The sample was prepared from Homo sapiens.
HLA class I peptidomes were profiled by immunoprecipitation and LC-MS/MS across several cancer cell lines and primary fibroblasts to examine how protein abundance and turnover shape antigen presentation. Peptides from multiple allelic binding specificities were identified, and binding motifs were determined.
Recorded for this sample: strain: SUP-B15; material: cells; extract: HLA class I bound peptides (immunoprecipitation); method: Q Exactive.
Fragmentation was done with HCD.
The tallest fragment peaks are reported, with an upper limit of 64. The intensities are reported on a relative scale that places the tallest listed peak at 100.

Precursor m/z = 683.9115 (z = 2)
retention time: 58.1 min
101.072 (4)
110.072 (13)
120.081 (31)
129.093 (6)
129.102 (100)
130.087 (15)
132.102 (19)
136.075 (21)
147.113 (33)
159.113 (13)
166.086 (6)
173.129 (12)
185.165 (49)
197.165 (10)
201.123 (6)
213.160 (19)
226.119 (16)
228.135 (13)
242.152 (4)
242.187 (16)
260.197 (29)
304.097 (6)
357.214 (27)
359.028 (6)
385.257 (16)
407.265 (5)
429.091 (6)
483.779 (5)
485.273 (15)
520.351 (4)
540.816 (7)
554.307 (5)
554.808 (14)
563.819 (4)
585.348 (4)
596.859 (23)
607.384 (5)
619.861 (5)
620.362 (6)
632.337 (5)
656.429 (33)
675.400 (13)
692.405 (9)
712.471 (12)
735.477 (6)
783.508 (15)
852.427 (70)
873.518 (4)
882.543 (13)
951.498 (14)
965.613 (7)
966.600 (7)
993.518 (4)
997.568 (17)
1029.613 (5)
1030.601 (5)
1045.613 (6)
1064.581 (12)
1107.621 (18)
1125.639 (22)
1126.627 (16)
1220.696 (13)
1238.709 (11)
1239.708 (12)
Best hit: KLQDFKSFLLK
Conf.: 99%
Mass error: +4.7 ppm | Share of listed intensity explained: 44% | Bonds covered: 9 of 10 | Organism: Homo sapiens
Fragment assignments: y1-H2O at 129.102 | y1 at 147.113 | Imm-F at 120.081 | y2 at 260.197 | y9 at 1125.639 | b9 at 1107.621 | y8 at 997.568 | b2 at 242.187 | y1-NH3 at 130.087 | b4 at 485.273 | y9-NH3^2 at 554.808 | b10 at 1220.696 | parent-NH3^2 at 675.400 | y7 at 882.543 | y10 13C at 1239.708 | y10 at 1238.709 | y6 at 735.477 | y10^2 13C at 620.362 | y10^2 at 619.861 | b5 at 632.337 | b9^2 at 554.307 | y5 at 607.384 | y4 at 520.351 | Imm-Q at 101.072